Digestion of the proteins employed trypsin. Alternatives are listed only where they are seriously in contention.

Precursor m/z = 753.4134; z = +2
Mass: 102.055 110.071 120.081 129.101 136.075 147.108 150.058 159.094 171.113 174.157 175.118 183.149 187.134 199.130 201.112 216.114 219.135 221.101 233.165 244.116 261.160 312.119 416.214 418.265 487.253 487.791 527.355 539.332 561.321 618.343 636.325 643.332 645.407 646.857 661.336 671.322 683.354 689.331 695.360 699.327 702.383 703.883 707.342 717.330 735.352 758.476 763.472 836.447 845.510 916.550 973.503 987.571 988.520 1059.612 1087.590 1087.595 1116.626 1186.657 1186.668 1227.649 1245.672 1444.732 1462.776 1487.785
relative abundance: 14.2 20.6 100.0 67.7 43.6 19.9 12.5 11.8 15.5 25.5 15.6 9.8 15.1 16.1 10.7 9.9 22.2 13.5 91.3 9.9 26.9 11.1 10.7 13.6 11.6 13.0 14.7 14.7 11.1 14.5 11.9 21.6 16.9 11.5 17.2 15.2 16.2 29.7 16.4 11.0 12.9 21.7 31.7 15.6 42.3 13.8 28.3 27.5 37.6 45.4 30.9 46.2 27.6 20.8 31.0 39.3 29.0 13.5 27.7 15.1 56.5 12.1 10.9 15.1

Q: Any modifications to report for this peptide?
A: None.

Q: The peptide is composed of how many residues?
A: The peptide is 14 residues long.

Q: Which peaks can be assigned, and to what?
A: immonium F 120.08; a2 233.17; y1-H2O 129.10; y12 1245.67; y9 916.55; y8 845.51; y11 1116.63; b2 261.16; y12-H2O 1227.65; immonium E 102.06; y7 758.48; y4 418.27

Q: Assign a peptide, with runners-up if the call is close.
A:
- FIEEAASLNLTGLK | confident, 99%